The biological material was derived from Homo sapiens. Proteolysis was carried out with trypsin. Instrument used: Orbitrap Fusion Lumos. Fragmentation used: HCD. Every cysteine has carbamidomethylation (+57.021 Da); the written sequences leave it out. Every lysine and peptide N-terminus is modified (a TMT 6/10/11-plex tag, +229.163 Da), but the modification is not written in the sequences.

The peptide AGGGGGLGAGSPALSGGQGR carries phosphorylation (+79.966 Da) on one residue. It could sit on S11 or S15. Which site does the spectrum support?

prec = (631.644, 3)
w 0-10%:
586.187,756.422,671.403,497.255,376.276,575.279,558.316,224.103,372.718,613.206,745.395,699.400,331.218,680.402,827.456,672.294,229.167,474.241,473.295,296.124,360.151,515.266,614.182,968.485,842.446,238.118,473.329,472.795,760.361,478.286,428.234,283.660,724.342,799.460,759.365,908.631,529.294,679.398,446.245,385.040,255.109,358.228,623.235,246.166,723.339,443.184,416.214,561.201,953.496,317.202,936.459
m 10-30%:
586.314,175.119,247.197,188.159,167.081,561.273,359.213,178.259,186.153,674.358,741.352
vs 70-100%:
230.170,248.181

The answer is S11, corresponding to AGGGGGLGAGS[Phospho]PALSGGQGR. It is S11, and not S15, that fits y6 at 561.273, y7 at 674.358 and y8 at 745.395.

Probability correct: 99%
Peak annotations: [(175.119, "y1"), (474.241, "y5"), (561.273, "y6"), (674.358, "y7"), (745.395, "y8"), (842.446, "y9"), (358.228, "b2"), (529.294, "b5"), (586.314, "b6"), (699.400, "b7"), (756.422, "b8"), (827.456, "b9"), (968.485, "y11-H3PO4"), (953.496, "b11-H3PO4"), (558.316, "a6"), (671.403, "a7"), (799.460, "a9"), (230.170, "whole tag")]